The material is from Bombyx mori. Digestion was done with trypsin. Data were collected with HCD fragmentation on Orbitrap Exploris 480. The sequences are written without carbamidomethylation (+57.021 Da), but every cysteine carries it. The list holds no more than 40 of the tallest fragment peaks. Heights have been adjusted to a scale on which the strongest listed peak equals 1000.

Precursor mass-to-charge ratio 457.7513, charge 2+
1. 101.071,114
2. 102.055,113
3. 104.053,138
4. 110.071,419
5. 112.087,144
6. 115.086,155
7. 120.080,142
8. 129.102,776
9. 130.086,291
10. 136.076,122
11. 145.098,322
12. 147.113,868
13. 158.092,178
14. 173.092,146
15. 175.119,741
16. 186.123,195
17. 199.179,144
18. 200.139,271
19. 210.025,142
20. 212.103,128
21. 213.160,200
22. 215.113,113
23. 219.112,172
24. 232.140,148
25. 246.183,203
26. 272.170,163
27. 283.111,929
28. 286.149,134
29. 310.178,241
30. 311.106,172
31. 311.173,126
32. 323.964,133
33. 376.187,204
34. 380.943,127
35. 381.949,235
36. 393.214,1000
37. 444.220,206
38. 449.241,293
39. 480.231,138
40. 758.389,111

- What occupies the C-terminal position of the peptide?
  Residue: arginine (R).

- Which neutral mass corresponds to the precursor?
  913.488 Da, from (m/z − 1.00728) × 2.

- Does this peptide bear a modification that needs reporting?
  No.

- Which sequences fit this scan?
  RGHEIFR
Confidence: 95%
Close rivals: none

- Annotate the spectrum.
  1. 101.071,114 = ?
2. 102.055,113 = imm E
3. 104.053,138 = ?
4. 110.071,419 = imm H
5. 112.087,144 = imm R-NH3
6. 115.086,155 = ?
7. 120.080,142 = imm F
8. 129.102,776 = ?
9. 130.086,291 = ?
10. 136.076,122 = ?
11. 145.098,322 = ?
12. 147.113,868 = ?
13. 158.092,178 = y(1)-NH3
14. 173.092,146 = ?
15. 175.119,741 = y(1)
16. 186.123,195 = ?
17. 199.179,144 = ?
18. 200.139,271 = ?
19. 210.025,142 = ?
20. 212.103,128 = ?
21. 213.160,200 = ?
22. 215.113,113 = ?
23. 219.112,172 = ?
24. 232.140,148 = ?
25. 246.183,203 = ?
26. 272.170,163 = ?
27. 283.111,929 = ?
28. 286.149,134 = ?
29. 310.178,241 = ?
30. 311.106,172 = ?
31. 311.173,126 = ?
32. 323.964,133 = ?
33. 376.187,204 = ?
34. 380.943,127 = ?
35. 381.949,235 = ?
36. 393.214,1000 = ?
37. 444.220,206 = ?
38. 449.241,293 = parent-NH3²⁺
39. 480.231,138 = b(4)
40. 758.389,111 = y(6)

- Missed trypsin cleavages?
  The enzyme failed to cut after R1, giving a count of 1.

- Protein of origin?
  Trifunctional enzyme subunit alpha, mitochondrial (692820, Q2F686), residues 119 to 125.

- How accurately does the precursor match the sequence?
  Calculation gives m/z 457.7514, hence an error of -0.2 ppm.

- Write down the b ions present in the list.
  b4.